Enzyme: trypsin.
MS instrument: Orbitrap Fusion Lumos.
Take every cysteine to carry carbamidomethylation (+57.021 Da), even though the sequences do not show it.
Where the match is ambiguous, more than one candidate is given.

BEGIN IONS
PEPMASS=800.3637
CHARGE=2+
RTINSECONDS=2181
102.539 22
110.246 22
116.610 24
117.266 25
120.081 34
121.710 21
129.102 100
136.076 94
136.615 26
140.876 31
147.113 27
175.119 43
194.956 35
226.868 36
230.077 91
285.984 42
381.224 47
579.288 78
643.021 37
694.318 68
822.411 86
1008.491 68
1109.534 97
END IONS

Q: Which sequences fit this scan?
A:
1. DNNFTWKDFQER | high, 99%

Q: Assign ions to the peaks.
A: 120.081 immonium F, 175.119 y1, 230.077 b2, 579.288 y4, 694.318 y5, 822.411 y6, 1008.491 y7, 1109.534 y8

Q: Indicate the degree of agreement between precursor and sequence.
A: The calculated m/z is 800.3630, so the error is +0.9 ppm.

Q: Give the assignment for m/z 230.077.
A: m/z 230.077: b2, the first 2 residues (DN), charge 1+.